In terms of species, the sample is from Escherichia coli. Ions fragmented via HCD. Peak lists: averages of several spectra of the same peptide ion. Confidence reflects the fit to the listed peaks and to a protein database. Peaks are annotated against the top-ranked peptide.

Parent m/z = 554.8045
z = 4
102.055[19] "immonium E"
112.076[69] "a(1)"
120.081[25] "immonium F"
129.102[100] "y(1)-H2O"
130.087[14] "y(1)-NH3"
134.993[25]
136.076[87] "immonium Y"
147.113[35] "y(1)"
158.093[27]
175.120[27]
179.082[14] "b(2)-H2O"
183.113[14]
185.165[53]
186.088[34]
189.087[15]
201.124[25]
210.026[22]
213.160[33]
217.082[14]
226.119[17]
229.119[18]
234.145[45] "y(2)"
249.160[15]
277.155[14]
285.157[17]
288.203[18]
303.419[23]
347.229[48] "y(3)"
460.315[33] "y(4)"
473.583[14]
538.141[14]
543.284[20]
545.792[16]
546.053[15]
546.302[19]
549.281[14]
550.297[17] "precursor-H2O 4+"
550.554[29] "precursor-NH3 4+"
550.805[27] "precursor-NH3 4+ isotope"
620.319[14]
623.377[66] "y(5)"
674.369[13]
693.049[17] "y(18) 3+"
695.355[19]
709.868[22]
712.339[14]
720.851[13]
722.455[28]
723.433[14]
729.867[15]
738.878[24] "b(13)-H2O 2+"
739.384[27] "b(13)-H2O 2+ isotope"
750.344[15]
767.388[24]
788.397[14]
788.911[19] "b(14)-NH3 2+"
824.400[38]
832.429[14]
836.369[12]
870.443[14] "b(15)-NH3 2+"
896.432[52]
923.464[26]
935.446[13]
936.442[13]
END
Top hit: (ac)-PGTIKPHTKFESEVYILSK (75%); PGTIKPHTK(ac)FESEVYILSK (5%); PGTIK(ac)PHTKFESEVYILSK (5%)
The doubt is over which residue is modified.